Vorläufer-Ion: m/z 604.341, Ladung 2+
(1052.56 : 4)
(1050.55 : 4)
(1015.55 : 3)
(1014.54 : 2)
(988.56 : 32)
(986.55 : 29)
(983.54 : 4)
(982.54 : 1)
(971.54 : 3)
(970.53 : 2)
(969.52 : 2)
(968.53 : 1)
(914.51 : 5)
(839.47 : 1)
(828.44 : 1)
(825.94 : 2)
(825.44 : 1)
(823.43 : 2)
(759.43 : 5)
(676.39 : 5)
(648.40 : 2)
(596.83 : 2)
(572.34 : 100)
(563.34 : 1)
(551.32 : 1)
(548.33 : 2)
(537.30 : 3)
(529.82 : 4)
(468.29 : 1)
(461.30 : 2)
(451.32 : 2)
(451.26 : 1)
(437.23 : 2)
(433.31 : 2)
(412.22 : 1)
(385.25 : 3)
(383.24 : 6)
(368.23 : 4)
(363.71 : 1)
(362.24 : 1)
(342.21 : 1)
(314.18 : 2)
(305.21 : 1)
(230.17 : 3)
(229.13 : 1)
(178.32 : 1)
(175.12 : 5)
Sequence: (tmtpro)-GVSQM(ox)PLR, probable
Modified residues: a TMTpro tag on the N-terminus and oxidation on M5 | Chemical formula: C45[13C]7H91N13[15N]2O15S | Theoretical neutral mass: 1206.6715 Da | Matched intensity: 52% | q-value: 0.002 | From protein: Bifunctional purine biosynthesis protein ATIC (ATIC, P31939) | Protein positions: 200-207 | Taxon: Homo sapiens | Neutral mass: 1206.667 Da
Explained peaks:
(1052.56 : 4) "?"
(1050.55 : 4) "?"
(1015.55 : 3) "b7-H2O"
(1014.54 : 2) "?"
(988.56 : 32) "?"
(986.55 : 29) "?"
(983.54 : 4) "?"
(982.54 : 1) "?"
(971.54 : 3) "?"
(970.53 : 2) "?"
(969.52 : 2) "?"
(968.53 : 1) "?"
(914.51 : 5) "?"
(839.47 : 1) "?"
(828.44 : 1) "y7-H2O"
(825.94 : 2) "?"
(825.44 : 1) "?"
(823.43 : 2) "b5"
(759.43 : 5) "b5-CH4SO"
(676.39 : 5) "b4"
(648.40 : 2) "a4"
(596.83 : 2) "?"
(572.34 : 100) "parent-CH4SO 2+"
(563.34 : 1) "?"
(551.32 : 1) "?"
(548.33 : 2) "b3"
(537.30 : 3) "?"
(529.82 : 4) "?"
(468.29 : 1) "y4-CH4SO"
(461.30 : 2) "b2"
(451.32 : 2) "?"
(451.26 : 1) "?"
(437.23 : 2) "?"
(433.31 : 2) "a2"
(412.22 : 1) "?"
(385.25 : 3) "y3"
(383.24 : 6) "?"
(368.23 : 4) "y3-NH3"
(363.71 : 1) "?"
(362.24 : 1) "b1"
(342.21 : 1) "?"
(314.18 : 2) "?"
(305.21 : 1) "cleaved tag"
(230.17 : 3) "?"
(229.13 : 1) "?"
(178.32 : 1) "?"
(175.12 : 5) "y1"

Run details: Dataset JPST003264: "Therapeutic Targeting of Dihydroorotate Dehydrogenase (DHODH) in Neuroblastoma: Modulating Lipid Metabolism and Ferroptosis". Source species: Homo sapiens. The proteins underwent trypsin digestion. Which instrument and fragmentation? Orbitrap Fusion Lumos and HCD.